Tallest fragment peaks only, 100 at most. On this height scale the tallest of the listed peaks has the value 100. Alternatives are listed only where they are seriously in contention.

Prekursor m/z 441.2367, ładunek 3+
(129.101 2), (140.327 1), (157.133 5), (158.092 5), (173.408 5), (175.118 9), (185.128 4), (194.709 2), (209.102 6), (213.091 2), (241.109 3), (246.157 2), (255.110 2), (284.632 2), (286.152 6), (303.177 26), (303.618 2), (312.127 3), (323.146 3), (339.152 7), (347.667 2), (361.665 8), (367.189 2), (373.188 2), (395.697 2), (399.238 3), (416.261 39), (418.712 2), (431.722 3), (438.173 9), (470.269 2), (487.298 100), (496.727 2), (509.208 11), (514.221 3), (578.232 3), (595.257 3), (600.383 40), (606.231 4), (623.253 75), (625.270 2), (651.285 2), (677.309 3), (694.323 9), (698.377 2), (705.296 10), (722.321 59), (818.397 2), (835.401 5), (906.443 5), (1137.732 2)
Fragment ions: y1 +R 175.118, y2 +A 246.157, y3 +G 303.177, y4 +L 416.261, y5 +A 487.298, y6 +L 600.383, b2 +AH 209.102, b3 +N 323.146, b4 +D 438.173, b5 +A 509.208, b5^2 255.110, b6 +N 623.253, b6^2 312.127, b7 +V 722.321, b7^2 361.665, b8 +L 835.401, b9 +A 906.443, y1-17 158.092, y3-17 286.152, y4-17 399.238, y5-17 470.269, b6-17 606.231, b6-17^2 303.618, b7-17 705.296, a6 595.257, a7 694.323, internal LA-28 157.133, internal LA 185.128
Peptide candidates:
1. AHNDANVLALGAR: 99%
Chemical formula: C55H92N20O18
Precursor error: -1.2 ppm
Intensity explained: 88%
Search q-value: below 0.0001
Source protein: Ribose-5-phosphate isomerase B (rpiB, A0A0D8FV44)
Precursor neutral mass: 1320.688 Da
Residues whose order the peaks leave open: A1-H2

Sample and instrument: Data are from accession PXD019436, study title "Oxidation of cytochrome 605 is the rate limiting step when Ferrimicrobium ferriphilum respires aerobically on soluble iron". Taxon: Ferrimicrobium acidiphilum DSM 19497. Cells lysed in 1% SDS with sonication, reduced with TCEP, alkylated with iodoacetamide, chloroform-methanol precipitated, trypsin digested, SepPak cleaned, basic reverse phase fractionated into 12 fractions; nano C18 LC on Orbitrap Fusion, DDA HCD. The sample: strain: DSM 19497; material: cells. The protease used was trypsin. The spectra come from Orbitrap Fusion, and fragmentation was by HCD.